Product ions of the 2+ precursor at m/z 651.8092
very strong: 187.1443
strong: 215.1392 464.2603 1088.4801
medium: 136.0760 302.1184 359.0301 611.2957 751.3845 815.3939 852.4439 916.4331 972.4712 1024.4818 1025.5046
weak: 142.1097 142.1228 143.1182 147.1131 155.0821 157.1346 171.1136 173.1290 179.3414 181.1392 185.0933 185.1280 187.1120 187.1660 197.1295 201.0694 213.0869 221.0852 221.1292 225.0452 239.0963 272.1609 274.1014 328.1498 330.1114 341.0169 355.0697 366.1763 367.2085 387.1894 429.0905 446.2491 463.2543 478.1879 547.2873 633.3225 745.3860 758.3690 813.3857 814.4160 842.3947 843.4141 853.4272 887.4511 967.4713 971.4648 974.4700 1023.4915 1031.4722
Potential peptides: {"TLGDTGFM[+15.9949]PPDK[+8.0142]": "confident"}
Calculated monoisotopic mass: 1301.6053 Da
Cleavages seen: 8 of 11
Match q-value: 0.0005
Source protein: Serine/threonine-protein phosphatase PGAM5, mitochondrial (PGAM5, Q96HS1)
Protein's organism: Homo sapiens
Residues whose order the peaks leave open: T1-L2, P10-K12
Fragment annotation: 143.1182 is int(LG-CO); 171.1136 is int(LG); 185.0933 is int(PD-CO); 187.1443 is a2; 197.1295 is b2-H2O; 213.0869 is int(PD); 215.1392 is b2; 272.1609 is b3; 274.1014 is int(GDT); 367.2085 is y3; 387.1894 is b4; 446.2491 is y4-H2O; 464.2603 is y4; 611.2957 is y5; 751.3845 is y7-CH4SO; 758.3690 is y6; 815.3939 is y7; 916.4331 is y8; 1024.4818 is y10-CH4SO; 1031.4722 is y9; 1088.4801 is y10

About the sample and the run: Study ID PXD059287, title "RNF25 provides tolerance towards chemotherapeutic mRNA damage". Derived from Homo sapiens. Sample details: strain: HAP1; material: cells; dose: 5 µM; time: 4 hours; extract: diGly (ubiquitin remnant) peptide enrichment. The sample was digested using trypsin. The instrument was Q Exactive Plus, and the fragmentation method was HCD.